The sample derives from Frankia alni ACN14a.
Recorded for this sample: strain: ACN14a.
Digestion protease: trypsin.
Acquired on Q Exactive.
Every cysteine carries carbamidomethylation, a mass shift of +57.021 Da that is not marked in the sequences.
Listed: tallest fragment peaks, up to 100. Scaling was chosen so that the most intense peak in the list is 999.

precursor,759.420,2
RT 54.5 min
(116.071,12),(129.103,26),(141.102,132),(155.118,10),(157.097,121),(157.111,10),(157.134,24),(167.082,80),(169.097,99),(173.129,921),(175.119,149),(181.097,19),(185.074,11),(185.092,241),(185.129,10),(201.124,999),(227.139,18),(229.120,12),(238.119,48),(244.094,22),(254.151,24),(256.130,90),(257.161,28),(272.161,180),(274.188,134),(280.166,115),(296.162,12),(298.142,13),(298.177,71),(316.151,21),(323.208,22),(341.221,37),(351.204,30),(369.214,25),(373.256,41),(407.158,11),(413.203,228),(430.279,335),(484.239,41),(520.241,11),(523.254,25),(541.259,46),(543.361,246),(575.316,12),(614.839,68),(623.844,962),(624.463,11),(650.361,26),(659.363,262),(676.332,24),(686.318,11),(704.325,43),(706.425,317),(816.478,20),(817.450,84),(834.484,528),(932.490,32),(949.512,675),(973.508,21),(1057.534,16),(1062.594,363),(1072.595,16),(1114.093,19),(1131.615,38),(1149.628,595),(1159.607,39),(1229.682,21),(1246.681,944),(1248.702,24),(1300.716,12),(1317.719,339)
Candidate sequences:
1. TVAPSLDQYLGVVR	99%
Modified residues: none
Elemental formula: C68H112N18O21
Calculated mass: 1516.8249 Da
Share of listed intensity explained: 96%
Bonds covered: 12 of 13
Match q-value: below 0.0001
Protein match: Small ribosomal subunit protein bS6 (rpsF, Q0RAR4)
Taxon: Frankia alni
Stretches of unproven order: T1-V2
Annotated peaks:
- 129.10: int. GV-CO
- 141.10: int. AP-CO
- 157.10: int. GV
- 167.08: int. PS-H2O
- 169.10: int. AP
- 173.13: a2
- 175.12: y1
- 185.09: int. PS
- 201.12: b2
- 229.12: int. LD
- 238.12: int. APS-H2O
- 244.09: int. DQ
- 254.15: b3-H2O
- 256.13: int. APS
- 257.16: y2-NH3
- 272.16: b3
- 274.19: y2
- 280.17: int. PSL-H2O
- 298.14: int. SLD-H2O
- 298.18: int. PSL
- 316.15: int. SLD
- 341.22: a4
- 351.20: b4-H2O
- 369.21: b4
- 373.26: y3
- 407.16: int. DQY
- 413.20: int. PSLD
- 430.28: y4
- 520.24: int. LDQY
- 541.26: int. PSLDQ
- 543.36: y5
- 575.32: y10^2
- 614.84: y11-H2O^2
- 623.84: y11^2
- 650.36: y12-H2O^2
- 659.36: y12^2
- 704.33: int. PSLDQY
- 706.43: y6
- 817.45: y7-NH3
- 834.48: y7
- 932.49: y8-NH3
- 949.51: y8
- 1062.59: y9
- 1131.62: y10-H2O
- 1149.63: y10
- 1246.68: y11
- 1317.72: y12